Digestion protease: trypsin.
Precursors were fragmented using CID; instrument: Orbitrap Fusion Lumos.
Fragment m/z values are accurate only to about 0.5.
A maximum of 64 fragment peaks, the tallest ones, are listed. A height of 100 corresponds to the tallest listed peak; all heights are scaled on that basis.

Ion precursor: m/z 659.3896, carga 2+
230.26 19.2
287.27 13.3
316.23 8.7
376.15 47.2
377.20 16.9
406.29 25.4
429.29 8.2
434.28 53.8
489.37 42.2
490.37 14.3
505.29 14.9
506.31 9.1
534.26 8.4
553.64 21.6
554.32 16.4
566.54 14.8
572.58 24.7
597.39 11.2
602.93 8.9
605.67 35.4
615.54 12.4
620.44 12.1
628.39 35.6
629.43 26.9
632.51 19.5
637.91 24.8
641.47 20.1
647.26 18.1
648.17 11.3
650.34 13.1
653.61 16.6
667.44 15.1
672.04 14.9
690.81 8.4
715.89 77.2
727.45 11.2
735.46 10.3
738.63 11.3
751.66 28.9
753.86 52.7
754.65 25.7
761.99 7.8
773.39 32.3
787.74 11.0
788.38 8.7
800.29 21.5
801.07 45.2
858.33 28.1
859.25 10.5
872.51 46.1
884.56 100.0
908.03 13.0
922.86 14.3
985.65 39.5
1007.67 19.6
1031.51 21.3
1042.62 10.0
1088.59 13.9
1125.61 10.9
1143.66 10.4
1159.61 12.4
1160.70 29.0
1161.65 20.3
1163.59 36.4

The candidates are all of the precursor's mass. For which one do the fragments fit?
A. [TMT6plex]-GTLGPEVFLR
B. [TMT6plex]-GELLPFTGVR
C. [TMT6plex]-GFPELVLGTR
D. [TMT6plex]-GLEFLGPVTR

It's C: [TMT6plex]-GFPELVLGTR.

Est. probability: 99%
Fragment ions: {"y8": 884.56, "b2": 434.28, "b6": 872.51, "b7": 985.65, "b5": 773.39, "a2": 406.29, "y9": 1031.51, "b1": 287.27, "precursor-H2O²⁺": 650.34, "b9-H2O": 1125.61, "b9": 1143.66, "b8": 1042.62, "y4-NH3": 429.29}